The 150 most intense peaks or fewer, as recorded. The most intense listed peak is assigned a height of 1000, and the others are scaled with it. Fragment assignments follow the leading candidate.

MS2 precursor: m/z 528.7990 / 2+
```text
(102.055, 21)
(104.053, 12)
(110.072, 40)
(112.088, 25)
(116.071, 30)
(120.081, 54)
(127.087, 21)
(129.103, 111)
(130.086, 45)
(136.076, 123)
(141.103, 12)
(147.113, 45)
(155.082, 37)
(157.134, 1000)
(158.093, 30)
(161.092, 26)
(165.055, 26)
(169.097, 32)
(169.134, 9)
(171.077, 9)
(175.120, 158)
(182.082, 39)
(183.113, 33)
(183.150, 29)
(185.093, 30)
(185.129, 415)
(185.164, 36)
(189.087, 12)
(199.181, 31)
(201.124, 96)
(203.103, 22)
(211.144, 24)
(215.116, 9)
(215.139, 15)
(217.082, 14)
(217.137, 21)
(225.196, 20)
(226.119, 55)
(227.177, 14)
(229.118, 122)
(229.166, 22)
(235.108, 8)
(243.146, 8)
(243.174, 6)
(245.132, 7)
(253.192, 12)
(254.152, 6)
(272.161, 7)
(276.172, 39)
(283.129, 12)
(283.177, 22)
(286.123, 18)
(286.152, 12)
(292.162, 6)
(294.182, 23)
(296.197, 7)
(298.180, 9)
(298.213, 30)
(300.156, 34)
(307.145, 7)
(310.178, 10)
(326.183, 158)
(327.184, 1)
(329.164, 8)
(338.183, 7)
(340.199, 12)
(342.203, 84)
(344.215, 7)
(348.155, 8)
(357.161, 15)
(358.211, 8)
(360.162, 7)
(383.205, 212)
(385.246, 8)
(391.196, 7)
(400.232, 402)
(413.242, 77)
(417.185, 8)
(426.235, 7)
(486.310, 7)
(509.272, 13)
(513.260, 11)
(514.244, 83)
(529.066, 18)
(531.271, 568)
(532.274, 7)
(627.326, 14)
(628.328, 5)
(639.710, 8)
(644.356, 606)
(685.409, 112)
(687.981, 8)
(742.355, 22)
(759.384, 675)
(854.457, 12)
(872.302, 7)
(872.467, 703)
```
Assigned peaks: 104.053 immonium M, 112.088 immonium R-NH3, 127.087 internal-GP-CO, 141.103 internal-PA-CO, 155.082 internal-GP, 157.134 a2, 158.093 y1-NH3, 169.097 internal-PA, 175.120 y1, 185.129 b2, 199.181 internal-IL-CO, 201.124 internal-LD-CO, 217.137 internal-IM-CO, 226.119 internal-GPA, 227.177 internal-IL, 229.118 internal-LD, 245.132 internal-IM, 286.123 internal-MGP, 298.213 b3, 326.183 y3-NH3, 327.184 y3-NH3 M+1, 342.203 internal-ILD, 357.161 internal-MGPA, 360.162 internal-DIM, 383.205 y4-NH3, 385.246 a4, 400.232 y4, 413.242 b4, 417.185 internal-DIMG, 514.244 y5-NH3, 531.271 y5, 532.274 y5 M+1, 627.326 y6-NH3, 628.328 y6-NH3 M+1, 644.356 y6, 742.355 y7-NH3, 759.384 y7, 854.457 y8-H2O, 872.467 y8
Potential peptides: {"AILDIMGPAR": "confident, 99%"}
Chemical formula: C46H81N13O13S; Precursor error: +3.5 ppm; Source protein: Protein HflK (hflK, A0AAE6ITY0); Location: 211-220; Measured neutral mass: 1055.583 Da

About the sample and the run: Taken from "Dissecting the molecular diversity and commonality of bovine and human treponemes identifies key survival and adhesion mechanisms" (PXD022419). Sample details: material: cell pellet. The proteins were cleaved with trypsin. The mass spectrometer was Q Exactive.